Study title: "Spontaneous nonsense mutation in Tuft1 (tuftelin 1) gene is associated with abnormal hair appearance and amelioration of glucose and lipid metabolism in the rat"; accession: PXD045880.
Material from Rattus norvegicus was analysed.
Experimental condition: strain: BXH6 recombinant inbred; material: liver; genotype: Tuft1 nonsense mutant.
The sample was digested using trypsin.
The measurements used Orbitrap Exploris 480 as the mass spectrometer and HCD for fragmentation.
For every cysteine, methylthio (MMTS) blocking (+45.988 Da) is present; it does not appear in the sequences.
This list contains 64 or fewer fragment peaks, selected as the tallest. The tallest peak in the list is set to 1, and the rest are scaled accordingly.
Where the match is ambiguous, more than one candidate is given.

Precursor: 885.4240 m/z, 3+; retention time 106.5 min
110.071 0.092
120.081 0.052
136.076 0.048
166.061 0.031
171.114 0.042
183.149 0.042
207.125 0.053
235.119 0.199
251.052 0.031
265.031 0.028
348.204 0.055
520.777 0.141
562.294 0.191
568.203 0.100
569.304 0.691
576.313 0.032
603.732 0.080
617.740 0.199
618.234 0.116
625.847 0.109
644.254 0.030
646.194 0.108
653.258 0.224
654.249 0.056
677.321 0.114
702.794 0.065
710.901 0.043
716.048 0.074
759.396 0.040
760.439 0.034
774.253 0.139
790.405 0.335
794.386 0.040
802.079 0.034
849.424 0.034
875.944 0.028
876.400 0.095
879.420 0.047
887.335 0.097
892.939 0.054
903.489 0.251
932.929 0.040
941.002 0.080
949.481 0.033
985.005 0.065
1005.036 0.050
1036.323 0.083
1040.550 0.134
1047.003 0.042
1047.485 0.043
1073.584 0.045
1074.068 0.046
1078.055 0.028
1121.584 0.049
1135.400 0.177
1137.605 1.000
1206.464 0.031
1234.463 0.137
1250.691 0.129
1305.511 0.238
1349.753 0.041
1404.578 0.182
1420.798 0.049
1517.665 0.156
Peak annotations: 110.071 imm(H), 171.114 int. VA, 207.125 int. PH-CO, 235.119 int. PH, 251.052 b2, 348.204 int. LPH, 520.777 y10++, 562.294 y6, 568.203 b9++, 569.304 y11++, 576.313 int. PHILD, 617.740 b10++, 625.847 y12++, 644.254 b11-H2O++, 646.194 b5, 653.258 b11++, 677.321 y7, 702.794 b12++, 710.901 y14++, 760.439 y15++, 774.253 b6, 790.405 y8, 802.079 y22+++, 875.944 y17-NH3++, 876.400 b15++, 879.420 p-H2O+++, 887.335 b7, 903.489 y9, 932.929 b16++, 941.002 y18++, 1005.036 y19++, 1036.323 b8, 1040.550 y10, 1047.003 b18++, 1135.400 b9, 1137.605 y11, 1234.463 b10, 1250.691 y12, 1305.511 b11, 1349.753 y13, 1404.578 b12, 1420.798 y14, 1517.665 b13
Suggested sequence: TCEEHQLCVVAVLPHILDTGATGR 0.99
Chemical formula: C111H184N32O35S4
Monoisotopic mass: 2653.2485 Da
Mass error: +0.6 ppm
Share of listed intensity explained: 86%
Bonds covered: 15 of 23
Precursor neutral mass: 2653.250 Da